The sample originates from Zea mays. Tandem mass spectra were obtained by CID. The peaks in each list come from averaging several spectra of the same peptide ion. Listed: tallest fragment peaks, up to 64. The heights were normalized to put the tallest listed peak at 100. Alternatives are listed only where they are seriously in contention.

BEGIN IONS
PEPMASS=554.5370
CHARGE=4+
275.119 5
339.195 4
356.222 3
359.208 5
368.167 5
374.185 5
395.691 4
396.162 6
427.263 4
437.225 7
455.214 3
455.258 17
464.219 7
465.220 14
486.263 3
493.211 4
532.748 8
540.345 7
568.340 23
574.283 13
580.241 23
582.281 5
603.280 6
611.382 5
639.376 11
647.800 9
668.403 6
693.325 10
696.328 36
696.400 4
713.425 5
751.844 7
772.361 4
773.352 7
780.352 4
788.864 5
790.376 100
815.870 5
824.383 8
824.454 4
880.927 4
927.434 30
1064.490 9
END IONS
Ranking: {"PLFPIAGQPMVHHPISAC[+57.0215]SR": 0.99}
Mods: carbamidomethylation on C18 | Elemental formula: C99H155N29O25S2 | Monoisotopic mass: 2214.1190 Da | Intensity explained: 89% | Cleavages seen: 13 of 19 | Residues the ladder does not order: P1-P4, A17-R20
Ion assignments: 493.211 [y4], 580.241 [y5], 693.325 [y6], 790.376 [y7], 395.691 [y7^2], 927.434 [y8], 464.219 [y8^2], 1064.490 [y9], 532.748 [y9^2], 582.281 [y10^2], 647.800 [y11^2], 696.328 [y12^2], 788.864 [y14^2], 824.383 [y15^2], 880.927 [y16^2], 455.258 [b4], 568.340 [b5], 639.376 [b6], 696.400 [b7], 824.454 [b8], 772.361 [y7-H2O], 773.352 [y7-NH3], 455.214 [y8-H2O^2], 751.844 [y13-NH3^2], 780.352 [y14-NH3^2], 815.870 [y15-NH3^2], 427.263 [a4], 540.345 [a5], 611.382 [a6], 668.403 [a7], 275.119 [int. HH], 339.195 [int. PIAG], 368.167 [int. MVH], 374.185 [int. VHH], 465.220 [int. PMVH]